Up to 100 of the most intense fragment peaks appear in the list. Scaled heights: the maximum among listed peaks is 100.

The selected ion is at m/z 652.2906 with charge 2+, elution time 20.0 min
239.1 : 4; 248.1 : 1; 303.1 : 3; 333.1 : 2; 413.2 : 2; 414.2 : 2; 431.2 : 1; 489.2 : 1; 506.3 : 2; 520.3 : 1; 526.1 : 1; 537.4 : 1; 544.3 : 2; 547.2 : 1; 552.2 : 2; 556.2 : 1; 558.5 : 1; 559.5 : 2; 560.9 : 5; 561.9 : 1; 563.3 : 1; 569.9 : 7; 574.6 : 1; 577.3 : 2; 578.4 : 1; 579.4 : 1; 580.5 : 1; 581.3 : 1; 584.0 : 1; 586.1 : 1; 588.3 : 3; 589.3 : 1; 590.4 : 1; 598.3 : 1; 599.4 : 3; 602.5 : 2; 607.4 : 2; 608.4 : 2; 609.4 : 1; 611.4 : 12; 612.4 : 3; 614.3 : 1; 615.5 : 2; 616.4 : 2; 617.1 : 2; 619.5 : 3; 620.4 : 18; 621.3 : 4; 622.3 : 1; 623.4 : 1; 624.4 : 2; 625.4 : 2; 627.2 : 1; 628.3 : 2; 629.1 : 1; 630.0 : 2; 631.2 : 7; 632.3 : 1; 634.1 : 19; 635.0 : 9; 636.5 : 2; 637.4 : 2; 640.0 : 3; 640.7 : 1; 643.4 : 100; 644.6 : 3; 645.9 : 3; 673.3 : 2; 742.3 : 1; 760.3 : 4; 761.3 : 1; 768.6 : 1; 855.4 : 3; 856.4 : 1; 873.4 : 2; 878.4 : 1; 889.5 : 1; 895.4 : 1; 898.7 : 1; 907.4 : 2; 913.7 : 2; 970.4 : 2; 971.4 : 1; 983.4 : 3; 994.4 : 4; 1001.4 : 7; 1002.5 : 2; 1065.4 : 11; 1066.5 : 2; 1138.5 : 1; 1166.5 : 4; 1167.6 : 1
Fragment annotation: 303.1 = y2 +HM(+15.99), 631.2 = y5 +SIQ, 994.4 = y8 +SFE, 1065.4 = y9 +A, 1166.5 = y10 +T, 239.1 = b2 +HT, 673.3 = b6, 873.4 = b8 +SI, 1001.4 = b9 +Q, 855.4 = b8-H2O, 983.4 = b9-H2O, 643.4 = precursor-H2O^2, 632.3 = y5 iso1, 856.4 = b8-H2O iso1, 1002.5 = b9 iso1, 1066.5 = y9 iso1, 1167.6 = y10 iso1
Proposed sequence: HTASFESIQHM(+15.99)
Match confidence: 99%
Also possible: none
Chemical formula: C55H82N16O19S
Monoisotopic mass: 1302.5663 Da
Intensity explained: 46%
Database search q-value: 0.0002
Observed mass: 1302.567 Da
Order taken from the database: S4-E6, S7-I8, H10-M11

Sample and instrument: The sample: run type: standard; material: synthetic tryptic peptide pool. Instrument: Orbitrap Fusion ETD (fragmentation by CID). The fragment scans are low resolution (about ±0.5 m/z). Origin: chemical peptide synthesis.